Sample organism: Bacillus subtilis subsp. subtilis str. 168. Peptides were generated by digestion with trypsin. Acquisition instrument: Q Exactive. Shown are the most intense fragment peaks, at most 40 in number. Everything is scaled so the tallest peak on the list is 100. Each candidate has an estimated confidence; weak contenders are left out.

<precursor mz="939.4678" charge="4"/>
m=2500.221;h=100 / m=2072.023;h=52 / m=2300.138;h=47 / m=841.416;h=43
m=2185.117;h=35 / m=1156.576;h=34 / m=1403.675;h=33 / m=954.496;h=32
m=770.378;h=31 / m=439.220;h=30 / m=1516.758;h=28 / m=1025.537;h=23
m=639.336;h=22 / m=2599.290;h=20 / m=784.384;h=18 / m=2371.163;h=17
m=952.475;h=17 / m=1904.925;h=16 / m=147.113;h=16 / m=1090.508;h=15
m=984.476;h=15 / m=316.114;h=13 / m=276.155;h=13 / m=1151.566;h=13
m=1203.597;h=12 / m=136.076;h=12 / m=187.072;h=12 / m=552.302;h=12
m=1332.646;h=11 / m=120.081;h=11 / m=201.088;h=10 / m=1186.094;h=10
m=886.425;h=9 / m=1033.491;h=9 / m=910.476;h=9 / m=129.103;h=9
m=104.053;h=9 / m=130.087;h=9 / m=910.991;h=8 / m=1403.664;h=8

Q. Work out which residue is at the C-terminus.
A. The residue is lysine (K).

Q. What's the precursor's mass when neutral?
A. Multiplying (m/z − 1.00728) by 4 gives a neutral mass of 3753.842 Da.

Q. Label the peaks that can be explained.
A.
* 147.11 = y1
* 276.16 = y2
* 439.22 = y3
* 552.30 = y4
* 639.34 = y5
* 770.38 = y6
* 841.42 = y7
* 954.50 = y8
* 1025.54 = y9
* 1156.58 = y10
* 886.43 = b6
* 1033.49 = b7
* 1090.51 = b8
* 1203.60 = b9
* 1332.65 = b10
* 1403.68 = b11
* 1516.76 = b12
* 952.48 = b16^2
* 2072.02 = b18
* 2185.12 = b19
* 2300.14 = b20
* 2371.16 = b21
* 1186.09 = b21^2
* 2500.22 = b22
* 2599.29 = b23
* 129.10 = y1-18
* 130.09 = y1-17
* 187.07 = internal DA
* 201.09 = internal EA
* 316.11 = internal DAE
* 104.05 = imm. M
* 120.08 = imm. F
* 136.08 = imm. Y

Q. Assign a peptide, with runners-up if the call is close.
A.
* YRQFYQFGIEAIGSKDPAIDAEVMALAMSIYEK, 0.99

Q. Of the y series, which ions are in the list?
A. y1, y2, y3, y4, y5, y6, y7, y8, y9 and y10.

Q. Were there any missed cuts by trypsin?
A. n = 2; after R2 and K15.

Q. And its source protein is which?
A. Histidine--tRNA ligase (hisS, O32039), residues 122 to 154.